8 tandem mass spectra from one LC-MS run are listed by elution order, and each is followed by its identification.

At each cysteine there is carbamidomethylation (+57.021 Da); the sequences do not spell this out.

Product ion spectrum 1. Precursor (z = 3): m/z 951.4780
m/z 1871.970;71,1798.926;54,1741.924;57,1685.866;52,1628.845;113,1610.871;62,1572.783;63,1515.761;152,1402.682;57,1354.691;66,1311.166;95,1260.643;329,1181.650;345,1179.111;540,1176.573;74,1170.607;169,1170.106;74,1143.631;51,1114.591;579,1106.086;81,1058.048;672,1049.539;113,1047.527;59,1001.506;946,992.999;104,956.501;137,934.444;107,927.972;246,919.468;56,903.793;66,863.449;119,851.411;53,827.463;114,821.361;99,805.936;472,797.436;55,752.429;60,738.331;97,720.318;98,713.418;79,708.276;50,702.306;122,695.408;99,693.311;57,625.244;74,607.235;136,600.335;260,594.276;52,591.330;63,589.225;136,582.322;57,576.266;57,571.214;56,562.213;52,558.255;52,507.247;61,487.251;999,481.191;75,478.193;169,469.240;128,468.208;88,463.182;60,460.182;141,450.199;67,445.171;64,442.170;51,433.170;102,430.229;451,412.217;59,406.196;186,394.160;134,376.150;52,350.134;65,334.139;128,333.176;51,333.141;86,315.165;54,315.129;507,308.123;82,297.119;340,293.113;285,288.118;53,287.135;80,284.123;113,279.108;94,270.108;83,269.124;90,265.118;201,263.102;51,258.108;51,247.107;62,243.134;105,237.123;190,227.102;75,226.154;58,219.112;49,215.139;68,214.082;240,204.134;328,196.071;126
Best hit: GSSTYELIFEDCRIPKENLLGPEGK
How sure: 99%
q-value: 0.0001; Organism: Roseburia intestinalis
Ions assigned:
mz,ion
204.134,y2
214.082,b3-H2O
215.139,int EL-CO
226.154,int PK
227.102,int PE
237.123,int TY-CO
243.134,int EL
247.107,int TY-H2O
265.118,int TY
284.123,int GPE
293.113,int YE
315.129,b4-H2O
315.165,y3-H2O
333.141,b4
333.176,y3
376.150,int TYE-H2O
394.160,int TYE
406.196,int YEL
412.217,y4-H2O
430.229,y4
469.240,y5-H2O
478.193,b5-H2O
481.191,int STYE
487.251,y5
507.247,int TYEL
582.322,y6-H2O
591.330,y11²⁺
600.335,y6
607.235,b6-H2O
625.244,b6
695.408,y7-H2O
713.418,y7
720.318,b7-H2O
738.331,b7
805.936,y14²⁺
827.463,y8
851.411,b8
863.449,y15²⁺
927.972,y16²⁺
956.501,y9
992.999,y17-NH3²⁺
1001.506,y17²⁺
1049.539,y18-NH3²⁺
1058.048,y18²⁺
1106.086,y19-NH3²⁺
1114.591,y19²⁺
1170.106,y20-H2O²⁺
1170.607,y20-NH3²⁺
1179.111,y20²⁺
1181.650,y11
1311.166,y22²⁺
1354.691,y23²⁺
1610.871,y14

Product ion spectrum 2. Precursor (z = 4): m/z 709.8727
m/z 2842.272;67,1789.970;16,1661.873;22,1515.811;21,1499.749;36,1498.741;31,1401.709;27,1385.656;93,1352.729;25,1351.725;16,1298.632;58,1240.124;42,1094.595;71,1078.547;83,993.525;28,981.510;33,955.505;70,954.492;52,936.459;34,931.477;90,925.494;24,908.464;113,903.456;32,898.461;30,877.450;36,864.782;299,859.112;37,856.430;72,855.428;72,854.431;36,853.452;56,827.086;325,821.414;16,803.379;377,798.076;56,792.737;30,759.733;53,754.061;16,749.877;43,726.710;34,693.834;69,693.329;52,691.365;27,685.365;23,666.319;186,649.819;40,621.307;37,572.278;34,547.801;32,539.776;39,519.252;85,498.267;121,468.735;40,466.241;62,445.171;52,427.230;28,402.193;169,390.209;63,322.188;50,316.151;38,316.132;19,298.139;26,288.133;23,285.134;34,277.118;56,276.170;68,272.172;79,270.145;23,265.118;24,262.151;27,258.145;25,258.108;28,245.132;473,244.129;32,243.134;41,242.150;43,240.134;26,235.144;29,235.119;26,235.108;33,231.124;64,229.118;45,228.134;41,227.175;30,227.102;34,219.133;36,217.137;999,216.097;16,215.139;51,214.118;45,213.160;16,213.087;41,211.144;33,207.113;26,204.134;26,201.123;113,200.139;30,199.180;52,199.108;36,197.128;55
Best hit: IMISDVNRPALQLSGYFKHFEQSR
How sure: 99%
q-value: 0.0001; Organism: Roseburia intestinalis
Ions assigned:
mz,ion
201.123,int IS
214.118,int VN
216.097,int QS
217.137,a2
240.134,int LSG-H2O
242.150,int LQ
245.132,b2
258.108,int EQ
258.145,int LSG
262.151,y2
276.170,int FK
277.118,int FE
285.134,int HF
298.139,int ISD-H2O
316.151,int ISD
390.209,y3
402.193,y6²⁺
466.241,y7²⁺
519.252,y4
539.776,y8²⁺
621.307,y9²⁺
649.819,y10²⁺
666.319,y5
693.329,y11²⁺
693.834,y11²⁺ iso1
726.710,y18³⁺
749.877,y12²⁺
759.733,y19³⁺
798.076,y20³⁺
803.379,y6
827.086,y21³⁺
859.112,b22³⁺
864.782,y22³⁺
908.464,y23³⁺
931.477,y7
954.492,y16²⁺
1078.547,y8
1240.124,y21²⁺
1298.632,y10
1385.656,y11
1498.741,y12
1499.749,y12 iso1

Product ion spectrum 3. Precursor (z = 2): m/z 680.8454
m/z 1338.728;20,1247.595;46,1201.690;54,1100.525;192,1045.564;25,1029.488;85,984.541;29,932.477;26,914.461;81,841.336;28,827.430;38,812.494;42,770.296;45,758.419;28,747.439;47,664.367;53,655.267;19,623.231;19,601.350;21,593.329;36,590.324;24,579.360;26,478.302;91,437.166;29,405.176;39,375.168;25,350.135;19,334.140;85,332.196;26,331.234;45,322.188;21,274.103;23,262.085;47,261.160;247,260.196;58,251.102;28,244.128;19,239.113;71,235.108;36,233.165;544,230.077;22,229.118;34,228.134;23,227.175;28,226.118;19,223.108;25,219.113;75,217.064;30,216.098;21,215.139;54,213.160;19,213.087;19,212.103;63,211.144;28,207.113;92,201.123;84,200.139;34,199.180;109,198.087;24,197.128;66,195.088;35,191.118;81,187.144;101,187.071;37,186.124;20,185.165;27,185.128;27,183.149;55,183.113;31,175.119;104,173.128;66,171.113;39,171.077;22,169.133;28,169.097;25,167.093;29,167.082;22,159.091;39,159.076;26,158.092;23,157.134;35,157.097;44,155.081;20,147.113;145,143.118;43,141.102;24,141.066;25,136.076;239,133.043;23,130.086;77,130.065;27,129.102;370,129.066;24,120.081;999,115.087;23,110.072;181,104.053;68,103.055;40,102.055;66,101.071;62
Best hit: IFADSYADFAIK
How sure: 99%
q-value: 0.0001; Organism: Roseburia intestinalis
Ions assigned:
mz,ion
120.081,immonium F
129.102,y1-H2O
130.086,y1-NH3
136.076,immonium Y
147.113,y1
157.134,int AI-CO
159.076,int AD-CO
185.128,int AI
187.071,int AD
191.118,int FA-CO
207.113,int YA-CO
219.113,int FA
223.108,int SY-CO
233.165,a2
235.108,int YA
251.102,int SY
260.196,y2
261.160,b2
274.103,int ADS
331.234,y3
332.196,b3
334.140,int FAD
350.135,int YAD
405.176,int ADFA
437.166,int ADSY
478.302,y4
593.329,y5
664.367,y6
827.430,y7
914.461,y8
1029.488,y9
1100.525,y10
1247.595,y11

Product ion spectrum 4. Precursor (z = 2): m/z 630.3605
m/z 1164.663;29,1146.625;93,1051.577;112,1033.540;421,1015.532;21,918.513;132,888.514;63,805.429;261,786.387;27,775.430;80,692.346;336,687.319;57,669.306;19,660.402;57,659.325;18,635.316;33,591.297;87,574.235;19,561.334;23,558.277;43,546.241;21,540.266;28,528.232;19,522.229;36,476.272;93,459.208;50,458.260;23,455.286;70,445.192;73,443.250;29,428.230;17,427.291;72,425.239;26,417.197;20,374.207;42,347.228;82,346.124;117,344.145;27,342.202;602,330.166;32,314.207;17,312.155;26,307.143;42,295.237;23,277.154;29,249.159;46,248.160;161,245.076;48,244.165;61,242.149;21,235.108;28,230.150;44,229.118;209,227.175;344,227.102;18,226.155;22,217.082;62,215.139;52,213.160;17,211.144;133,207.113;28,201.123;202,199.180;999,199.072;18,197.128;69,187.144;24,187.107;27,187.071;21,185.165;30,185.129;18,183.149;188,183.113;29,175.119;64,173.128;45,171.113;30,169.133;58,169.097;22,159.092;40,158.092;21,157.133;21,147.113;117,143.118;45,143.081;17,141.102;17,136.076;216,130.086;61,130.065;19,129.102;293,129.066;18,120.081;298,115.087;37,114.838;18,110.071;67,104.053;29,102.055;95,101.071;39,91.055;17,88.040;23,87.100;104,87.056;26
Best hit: ILDLITDEVTK
How sure: 99%
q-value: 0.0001; Organism: Roseburia intestinalis
Ions assigned:
mz,ion
88.040,immonium D
102.055,immonium E
129.102,y1-H2O
130.086,y1-NH3
147.113,y1
173.128,int VT-CO
183.113,int VT-H2O
187.144,int IT-CO
197.128,int IT-H2O
199.072,int TD-H2O
199.180,a2
201.123,int VT
215.139,int IT
217.082,int TD
227.175,b2
229.118,int LD
230.150,y2-H2O
245.076,int DE
248.160,y2
312.155,int ITD-H2O
314.207,a3
330.166,int ITD
342.202,b3
344.145,int DEV
346.124,int TDE
347.228,y3
427.291,a4
443.250,int DLIT
445.192,int TDEV
455.286,b4
458.260,y4-H2O
459.208,int ITDE
476.272,y4
591.297,y5
692.346,y6
805.429,y7
918.513,y8
1015.532,y9-H2O
1033.540,y9
1146.625,y10

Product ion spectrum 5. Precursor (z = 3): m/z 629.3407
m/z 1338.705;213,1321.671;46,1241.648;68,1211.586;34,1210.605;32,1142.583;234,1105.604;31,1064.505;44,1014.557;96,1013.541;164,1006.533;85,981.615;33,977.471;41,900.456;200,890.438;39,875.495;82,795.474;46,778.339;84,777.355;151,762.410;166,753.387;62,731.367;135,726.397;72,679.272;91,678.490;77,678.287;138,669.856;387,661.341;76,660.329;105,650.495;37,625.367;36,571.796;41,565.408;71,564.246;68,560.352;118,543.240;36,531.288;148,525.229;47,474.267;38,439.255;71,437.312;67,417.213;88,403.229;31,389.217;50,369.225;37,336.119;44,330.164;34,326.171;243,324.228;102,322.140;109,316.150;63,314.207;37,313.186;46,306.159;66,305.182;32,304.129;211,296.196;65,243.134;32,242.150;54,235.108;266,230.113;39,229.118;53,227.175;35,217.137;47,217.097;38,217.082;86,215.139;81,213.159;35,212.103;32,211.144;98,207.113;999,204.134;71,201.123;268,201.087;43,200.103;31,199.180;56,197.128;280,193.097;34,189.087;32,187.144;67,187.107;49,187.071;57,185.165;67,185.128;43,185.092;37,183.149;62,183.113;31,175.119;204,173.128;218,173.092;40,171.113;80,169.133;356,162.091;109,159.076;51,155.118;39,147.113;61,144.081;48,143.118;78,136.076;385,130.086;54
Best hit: SFSLLPVEIFYRETGK
How sure: 99%
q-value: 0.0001; Organism: Roseburia intestinalis
Ions assigned:
mz,ion
130.086,y1-NH3
136.076,immonium Y
147.113,y1
187.107,y2-NH3
204.134,y2
207.113,a2
217.097,b2-H2O
235.108,b2
296.196,int SLL-H2O
304.129,b3-H2O
305.182,y3
314.207,int SLL
322.140,b3
324.228,int LLP
326.171,int PVE
417.213,b4-H2O
439.255,int LPVE
571.796,y9²⁺
661.341,y11-NH3²⁺
669.856,y11²⁺
726.397,y12²⁺
753.387,y6
900.456,y7
1013.541,y8
1142.583,y9
1241.648,y10
1321.671,y11-NH3
1338.705,y11

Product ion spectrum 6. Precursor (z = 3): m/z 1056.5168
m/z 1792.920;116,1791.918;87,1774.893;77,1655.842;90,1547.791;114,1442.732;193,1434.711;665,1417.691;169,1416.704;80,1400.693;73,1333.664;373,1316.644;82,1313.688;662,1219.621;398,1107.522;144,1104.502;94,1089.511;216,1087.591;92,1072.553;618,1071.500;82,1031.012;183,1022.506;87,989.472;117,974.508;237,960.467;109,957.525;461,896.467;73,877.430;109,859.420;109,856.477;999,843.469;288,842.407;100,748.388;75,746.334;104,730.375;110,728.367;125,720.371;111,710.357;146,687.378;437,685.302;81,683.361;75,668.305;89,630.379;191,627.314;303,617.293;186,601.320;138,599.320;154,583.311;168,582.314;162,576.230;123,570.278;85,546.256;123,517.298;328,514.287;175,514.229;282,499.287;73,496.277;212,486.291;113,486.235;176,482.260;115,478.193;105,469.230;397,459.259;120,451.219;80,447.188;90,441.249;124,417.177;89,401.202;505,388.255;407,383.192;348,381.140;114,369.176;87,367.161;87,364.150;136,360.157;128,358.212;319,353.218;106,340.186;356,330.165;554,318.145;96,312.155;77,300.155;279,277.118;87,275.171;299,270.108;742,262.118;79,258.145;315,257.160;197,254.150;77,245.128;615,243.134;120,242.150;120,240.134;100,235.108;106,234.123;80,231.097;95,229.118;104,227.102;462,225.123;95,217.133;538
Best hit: TLDALSFETEPGDPFITNFDTPELEIQK
How sure: 99%
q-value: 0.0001; Organism: Roseburia intestinalis
Ions assigned:
mz,ion
217.133,int PF-CO
227.102,int EP
229.118,int LD
231.097,int ET
234.123,int NF-CO
235.108,int SF
242.150,int IQ
245.128,int PF
257.160,y2-H2O
258.145,y2-NH3
262.118,int NF
270.108,int PGD
275.171,y2
277.118,int FE
312.155,b3-H2O
330.165,b3
340.186,int PEL
358.212,int PFI
360.157,int DPF
364.150,int SFE
367.161,int PGDP
383.192,b4-H2O
388.255,y3
401.202,b4
417.177,int GDPF
459.259,int PFIT
469.230,int PELE
478.193,int TNFD
486.291,a5
496.277,b5-H2O
499.287,y4-H2O
514.229,int PGDPF
514.287,b5
517.298,y4
582.314,int PELEI
583.311,b6-H2O
601.320,b6
627.314,int PGDPFI
630.379,y5
720.371,int PFITNF
730.375,b7-H2O
748.388,b7
856.477,y7
859.420,b8-H2O
877.430,b8
896.467,y15²⁺
957.525,y8
960.467,b9-H2O
1022.506,y18-NH3²⁺
1031.012,y18²⁺
1072.553,y9
1089.511,b10-H2O
1107.522,b10
1219.621,y10
1316.644,y11-NH3
1333.664,y11
1416.704,y12-H2O
1417.691,y12-NH3
1434.711,y12
1547.791,y13
1774.893,y15-NH3
1791.918,y15
1792.920,y15 iso1
Further peaks fit a co-eluting peptide: ELGVTPM(ox)ATWVAGALGGVEPEIMGVGPVASTR/3 at m/z 1056.88, with b2 243.134, b3 300.155, y7 687.378, y9 843.469, y10 974.508, y11 1087.591, y13 1313.688, b14 1400.693, y14 1442.732, y17 1655.842

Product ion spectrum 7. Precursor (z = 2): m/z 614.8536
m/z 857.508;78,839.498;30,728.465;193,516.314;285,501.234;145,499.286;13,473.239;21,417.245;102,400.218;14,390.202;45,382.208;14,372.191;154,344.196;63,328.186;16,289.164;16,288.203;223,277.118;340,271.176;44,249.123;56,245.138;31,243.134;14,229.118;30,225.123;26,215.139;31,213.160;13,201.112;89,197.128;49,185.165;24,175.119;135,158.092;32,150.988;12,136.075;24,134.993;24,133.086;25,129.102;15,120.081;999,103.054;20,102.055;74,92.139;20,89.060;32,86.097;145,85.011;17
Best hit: (pyro)-QLFELVVELR
How sure: 99%
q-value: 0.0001
Ions assigned:
mz,ion
86.097,immonium L/I
102.055,immonium E
120.081,immonium F
158.092,y1-NH3
175.119,y1
185.165,int LV-CO
197.128,a2
213.160,int LV
215.139,int EL-CO
225.123,b2
229.118,int VE
243.134,int EL
249.123,int FE-CO
271.176,y2-NH3
277.118,int FE
288.203,y2
328.186,int VVE
344.196,a3
372.191,b3
390.202,int LFE
400.218,y3-NH3
417.245,y3
473.239,a4
499.286,y4-NH3
501.234,b4
516.314,y4
728.465,y6
839.498,y7-H2O
857.508,y7

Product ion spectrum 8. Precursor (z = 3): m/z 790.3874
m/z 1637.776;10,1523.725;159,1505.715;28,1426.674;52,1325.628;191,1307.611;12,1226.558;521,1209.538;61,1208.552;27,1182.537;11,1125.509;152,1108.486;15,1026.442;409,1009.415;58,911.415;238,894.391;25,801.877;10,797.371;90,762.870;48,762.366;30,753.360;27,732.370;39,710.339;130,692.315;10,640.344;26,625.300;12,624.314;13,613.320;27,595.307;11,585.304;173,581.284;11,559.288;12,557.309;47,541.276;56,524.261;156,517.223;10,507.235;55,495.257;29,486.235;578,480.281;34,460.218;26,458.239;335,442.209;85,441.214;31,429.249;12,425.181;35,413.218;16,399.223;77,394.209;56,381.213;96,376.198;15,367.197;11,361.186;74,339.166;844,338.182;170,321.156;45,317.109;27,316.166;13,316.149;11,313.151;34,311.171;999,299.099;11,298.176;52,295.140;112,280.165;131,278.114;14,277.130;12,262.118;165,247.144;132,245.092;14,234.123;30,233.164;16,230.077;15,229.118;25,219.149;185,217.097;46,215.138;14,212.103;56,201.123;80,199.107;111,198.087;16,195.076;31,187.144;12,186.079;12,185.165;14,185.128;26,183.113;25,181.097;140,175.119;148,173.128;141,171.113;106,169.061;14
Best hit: (pyro)-QGGLFVFNPTVTVDNSWWYR
How sure: 99%
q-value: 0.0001; Organism: Roseburia intestinalis
Ions assigned:
mz,ion
169.061,b2
171.113,int GL
173.128,int TV-CO
175.119,y1
181.097,int PT-H2O
183.113,int TV-H2O
198.087,a3
199.107,int PT
201.123,int TV
212.103,int NP
219.149,int FV-CO
230.077,int DN
234.123,int FN-CO
247.144,int FV
262.118,int FN
280.165,int PTV-H2O
295.140,int NPT-H2O
298.176,int PTV
299.099,int DNS-H2O
311.171,a4
313.151,int NPT
316.149,int TVD
317.109,int DNS
321.156,b4-H2O
338.182,y2
339.166,b4
361.186,int VFN
399.223,int PTVT
458.239,a5
460.218,int FNPT
486.235,b5
507.235,y3-NH3
524.261,y3
557.309,a6
585.304,b6
613.320,int PTVTVD
710.339,y4
732.370,b7
753.360,y12-H2O²⁺
762.366,y12²⁺
762.870,y12²⁺ iso1
797.371,y5
894.391,y6-NH3
911.415,y6
1009.415,y7-NH3
1026.442,y7
1108.486,y8-NH3
1125.509,y8
1208.552,y9-H2O
1209.538,y9-NH3
1226.558,y9
1307.611,y10-H2O
1325.628,y10
1426.674,y11
1505.715,y12-H2O
1523.725,y12
1637.776,y13

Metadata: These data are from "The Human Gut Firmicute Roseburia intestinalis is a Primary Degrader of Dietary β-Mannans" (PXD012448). The sample was prepared from Roseburia intestinalis L1-82. The study asks how the gut Firmicute Roseburia intestinalis degrades dietary β-mannans. Cultures grown on YCFA with glucose or acetylated galactoglucomannan (AcGGM) as sole carbon source were compared by label-free proteomics of gel-fractionated proteins. The sample: strain: L1-82; genome: PRJNA30005; medium: YCFA with 0.5% glucose; time: mid-exponential phase. Protein digestion was performed with trypsin. These are HCD spectra acquired on Q Exactive.